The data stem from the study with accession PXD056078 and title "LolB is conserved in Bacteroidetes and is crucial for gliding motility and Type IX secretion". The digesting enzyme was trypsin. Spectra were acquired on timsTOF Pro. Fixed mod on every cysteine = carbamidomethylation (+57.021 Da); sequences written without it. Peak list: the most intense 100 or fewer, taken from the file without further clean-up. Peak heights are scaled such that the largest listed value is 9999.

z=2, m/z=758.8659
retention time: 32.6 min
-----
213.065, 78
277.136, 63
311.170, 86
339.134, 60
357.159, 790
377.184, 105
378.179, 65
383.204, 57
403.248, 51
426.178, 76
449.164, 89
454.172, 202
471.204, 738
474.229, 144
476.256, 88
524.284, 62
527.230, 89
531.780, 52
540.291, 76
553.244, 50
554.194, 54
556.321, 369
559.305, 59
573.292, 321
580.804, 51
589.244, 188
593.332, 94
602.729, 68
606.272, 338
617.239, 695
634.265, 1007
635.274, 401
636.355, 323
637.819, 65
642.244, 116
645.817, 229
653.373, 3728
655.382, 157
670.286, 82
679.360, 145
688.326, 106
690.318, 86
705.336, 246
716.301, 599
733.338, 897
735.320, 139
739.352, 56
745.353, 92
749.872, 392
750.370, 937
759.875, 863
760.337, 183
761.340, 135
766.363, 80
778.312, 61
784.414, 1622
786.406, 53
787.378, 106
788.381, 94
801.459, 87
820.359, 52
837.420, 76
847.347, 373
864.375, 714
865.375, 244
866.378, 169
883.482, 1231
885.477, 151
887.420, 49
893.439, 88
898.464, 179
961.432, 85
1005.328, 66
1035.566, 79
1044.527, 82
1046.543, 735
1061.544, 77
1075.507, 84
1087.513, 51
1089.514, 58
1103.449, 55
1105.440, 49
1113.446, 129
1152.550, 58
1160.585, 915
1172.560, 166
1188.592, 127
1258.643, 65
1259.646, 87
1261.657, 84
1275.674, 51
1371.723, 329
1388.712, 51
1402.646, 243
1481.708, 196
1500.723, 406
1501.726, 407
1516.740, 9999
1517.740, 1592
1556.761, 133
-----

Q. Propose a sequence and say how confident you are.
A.
1. CPVNYVMPPGVQR, probable

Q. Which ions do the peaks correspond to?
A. 556.32 y5, 653.37 y6, 784.41 y7, 883.48 y8, 1046.54 y9, 1160.59 y10, 1259.65 y11, 357.16 b3, 471.20 b4, 634.27 b5, 733.34 b6, 864.38 b7, 961.43 b8, 454.17 b4-NH3, 617.24 b5-NH3, 716.30 b6-NH3, 847.35 b7-NH3, 606.27 a5, 705.34 a6, 749.87 precursor-H2O 2+, 1516.74 precursor, 311.17 PVN internal, 377.18 VNY internal, 635.27 b5 13C, 865.38 b7 13C, 866.38 b7 13C2, 1517.74 precursor 13C

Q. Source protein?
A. Cell surface protein SprA (BKM63_09260, A0A1J7BT01), residues 1299 to 1311 (shared; other genes: 1).